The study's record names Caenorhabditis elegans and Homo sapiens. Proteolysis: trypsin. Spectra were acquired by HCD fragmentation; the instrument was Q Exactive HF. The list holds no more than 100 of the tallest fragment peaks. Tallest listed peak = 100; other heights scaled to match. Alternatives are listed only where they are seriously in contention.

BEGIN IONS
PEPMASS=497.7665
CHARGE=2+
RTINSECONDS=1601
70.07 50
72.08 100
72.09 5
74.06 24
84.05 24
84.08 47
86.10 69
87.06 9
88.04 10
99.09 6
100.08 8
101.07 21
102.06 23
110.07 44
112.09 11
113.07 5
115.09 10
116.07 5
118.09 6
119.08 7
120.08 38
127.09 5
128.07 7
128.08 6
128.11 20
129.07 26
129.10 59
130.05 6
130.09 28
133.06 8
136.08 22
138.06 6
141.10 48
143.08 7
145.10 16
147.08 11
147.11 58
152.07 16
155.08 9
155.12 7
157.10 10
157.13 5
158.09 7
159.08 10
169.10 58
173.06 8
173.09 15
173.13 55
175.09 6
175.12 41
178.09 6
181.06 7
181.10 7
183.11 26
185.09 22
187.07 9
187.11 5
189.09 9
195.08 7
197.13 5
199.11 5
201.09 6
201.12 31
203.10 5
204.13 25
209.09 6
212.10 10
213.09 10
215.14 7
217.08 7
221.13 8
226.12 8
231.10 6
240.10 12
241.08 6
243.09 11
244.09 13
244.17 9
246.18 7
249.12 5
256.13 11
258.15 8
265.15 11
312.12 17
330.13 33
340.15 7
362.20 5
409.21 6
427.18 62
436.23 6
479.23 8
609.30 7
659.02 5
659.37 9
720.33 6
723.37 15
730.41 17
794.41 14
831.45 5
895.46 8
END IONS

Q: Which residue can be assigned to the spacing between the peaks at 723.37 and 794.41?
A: Spacing 71.04 -> alanine (A), residue mass 71.04.

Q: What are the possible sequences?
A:
#1 VTASM(+15.99)SGVVK, probability 99%

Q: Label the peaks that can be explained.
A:
| m/z | ion |
|---|---|
| 147.11 | y1 |
| 246.18 | y2 |
| 723.37 | y7 |
| 794.41 | y8 |
| 895.46 | y9 |
| 201.12 | b2 |
| 129.10 | y1-H2O |
| 130.09 | y1-NH3 |
| 659.37 | y7-CH4SO |
| 730.41 | y8-CH4SO |
| 831.45 | y9-CH4SO |
| 183.11 | b2-H2O |
| 173.13 | a2 |
| 244.17 | a3 |
| 72.08 | imm V |
| 74.06 | imm T |
| 84.08 | imm K-NH3 |